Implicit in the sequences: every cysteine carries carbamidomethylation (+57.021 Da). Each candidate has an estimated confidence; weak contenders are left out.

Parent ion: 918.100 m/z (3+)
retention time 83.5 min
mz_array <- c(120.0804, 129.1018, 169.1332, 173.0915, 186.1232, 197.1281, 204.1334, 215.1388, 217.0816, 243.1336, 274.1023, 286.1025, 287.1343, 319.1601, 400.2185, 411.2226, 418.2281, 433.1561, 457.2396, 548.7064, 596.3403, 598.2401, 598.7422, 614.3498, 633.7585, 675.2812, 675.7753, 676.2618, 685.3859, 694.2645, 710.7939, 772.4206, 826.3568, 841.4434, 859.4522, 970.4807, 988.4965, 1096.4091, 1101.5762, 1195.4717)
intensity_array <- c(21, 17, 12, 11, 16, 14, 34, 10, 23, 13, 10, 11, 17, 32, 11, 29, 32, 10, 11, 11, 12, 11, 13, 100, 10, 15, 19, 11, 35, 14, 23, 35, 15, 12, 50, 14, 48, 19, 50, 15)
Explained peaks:
120.0804: imm(F)
129.1018: y1-H2O+
169.1332: internal PV-CO
173.0915: internal AT
186.1232: y2-H2O+
197.1281: internal PV
204.1334: y2+
215.1388: internal LE-CO
217.0816: b2+
243.1336: internal LE
274.1023: internal SEG
286.1025: b3-H2O+
287.1343: internal TAN
319.1601: y3+
400.2185: y4-H2O+
411.2226: internal PVVD
418.2281: y4+
433.1561: b4+
596.3403: y6-H2O+
614.3498: y6+
676.2618: b7-H2O+
685.3859: y7+
694.2645: b7+
772.4206: y8+
841.4434: y9-H2O+
859.4522: y9+
970.4807: y10-H2O+
988.4965: y10+
1096.4091: b11+
1101.5762: y11+
1195.4717: b12+
Interpretation: TDSEGGFESDAVATANVLESSAPVVDGK
How sure: 99%
Other candidates: none
Formula: C115H182N30O48 | Monoisotopic mass: 2751.2723 Da | Bonds covered: 14 of 27 | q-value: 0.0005 | Neutral mass: 2751.278 Da | Order not shown by the fragments: T1-D2, S3-E4, G5-F7, E8-A11, A13-V17, P23-V24, G27-K28

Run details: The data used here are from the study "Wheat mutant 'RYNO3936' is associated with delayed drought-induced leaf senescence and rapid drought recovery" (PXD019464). Species: Triticum aestivum. Wheat mutant RYNO3936 and its wild-type parent Tugela DN were subjected to water deficit stress and re-watering. Leaf proteomes were compared over time (day 0, 7, 14, 21) by iTRAQ LC-MS. The sample: material: leaf. enzyme=trypsin. The mass spectrometer used for acquisition was Orbitrap Fusion.